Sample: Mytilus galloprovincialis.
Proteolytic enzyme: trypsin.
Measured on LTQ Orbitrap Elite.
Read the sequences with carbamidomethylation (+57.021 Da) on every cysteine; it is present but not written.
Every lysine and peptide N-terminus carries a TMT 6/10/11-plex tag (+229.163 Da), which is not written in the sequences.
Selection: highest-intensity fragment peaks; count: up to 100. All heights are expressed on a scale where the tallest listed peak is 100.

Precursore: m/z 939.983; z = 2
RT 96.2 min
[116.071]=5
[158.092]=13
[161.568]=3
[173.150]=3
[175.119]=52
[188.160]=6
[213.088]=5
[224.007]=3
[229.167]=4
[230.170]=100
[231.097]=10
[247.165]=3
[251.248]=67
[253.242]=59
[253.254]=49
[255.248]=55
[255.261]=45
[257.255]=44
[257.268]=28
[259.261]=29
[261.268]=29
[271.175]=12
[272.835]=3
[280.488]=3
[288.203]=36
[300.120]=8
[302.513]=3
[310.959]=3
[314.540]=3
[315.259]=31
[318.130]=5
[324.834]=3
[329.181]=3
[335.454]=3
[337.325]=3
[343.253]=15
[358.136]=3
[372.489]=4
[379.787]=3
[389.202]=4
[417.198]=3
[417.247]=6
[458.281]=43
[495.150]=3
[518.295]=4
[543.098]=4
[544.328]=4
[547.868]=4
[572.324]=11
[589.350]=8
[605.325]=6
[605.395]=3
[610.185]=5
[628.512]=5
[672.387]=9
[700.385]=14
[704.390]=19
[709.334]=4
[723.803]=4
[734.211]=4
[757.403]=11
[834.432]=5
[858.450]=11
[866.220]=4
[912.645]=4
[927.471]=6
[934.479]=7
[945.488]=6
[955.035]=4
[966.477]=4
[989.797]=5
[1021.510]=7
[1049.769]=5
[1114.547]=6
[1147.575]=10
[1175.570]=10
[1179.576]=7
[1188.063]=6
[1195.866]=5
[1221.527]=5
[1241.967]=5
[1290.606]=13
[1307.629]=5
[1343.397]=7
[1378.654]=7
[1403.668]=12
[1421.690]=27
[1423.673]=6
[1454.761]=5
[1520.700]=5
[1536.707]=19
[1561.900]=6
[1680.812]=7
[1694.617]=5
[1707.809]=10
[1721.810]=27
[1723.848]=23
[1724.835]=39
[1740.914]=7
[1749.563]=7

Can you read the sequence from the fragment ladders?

The precursor, m/z 939.983 with charge state 2+, has neutral mass 1877.951 Da.

y series, read from the C-terminus, beginning at water plus a proton (19.018):
y1 175.119: +156.101 = R
y2 288.203: +113.084 = L/I
y3 417.247: +129.044 = E
y4 518.295: +101.048 = T
y5 605.325: +87.030 = S
y6 704.390: +99.065 = V
y8 934.479: +230.089 = maybe E + T, or M + V; order not shown
y9 1021.510: +87.031 = S
y11 1179.576: +158.066 = maybe A + S, or G + T; order not shown
y12 1307.629: +128.053 = Q
y13 1421.690: +114.061 = N
y14 1536.707: +115.017 = D
Beyond the last y ion, up to the whole peptide (MH+): 342.25 = L/I with the terminal +229.16

b ladder from the N-terminus, baseline proton = 1.007:
b1 343.253: +342.246 = L/I with the terminal +229.16
b2 458.281: +115.028 = D
b3 572.324: +114.043 = N
b4 700.385: +128.061 = Q
b5 757.403: +57.018 = G
b6 858.450: +101.047 = T
b7 945.488: +87.038 = S
b9 1175.570: +230.082 = maybe E + T; order not shown

Result: LDNQGTS[230.082 Da]VSTELR, incomplete where a mass is shown. L = Leu or Ile.

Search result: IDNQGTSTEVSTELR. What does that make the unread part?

TE accounts for the 230.082 gap (calc. 230.090).
Calculated mass 1877.953 Da; observed 1877.951 Da.

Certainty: confident, 99%
Annotation:
y1-NH3	158.092
y1	175.119
tag ion	230.170
y2-NH3	271.175
y2	288.203
int. STE-H2O	300.120
a1	315.259
int. STE	318.130
b1	343.253
int. DNQ	358.136
int. STEV	417.198
y3	417.247
b2	458.281
y4	518.295
a3	544.328
b3	572.324
y5	605.325
a4	672.387
b4	700.385
y6	704.390
b5	757.403
b6	858.450
b7-H2O	927.471
y8	934.479
b7	945.488
y9	1021.510
a9	1147.575
b9	1175.570
y11	1179.576
y12-NH3	1290.606
y12	1307.629
y13-H2O	1403.668
y13	1421.690
y14	1536.707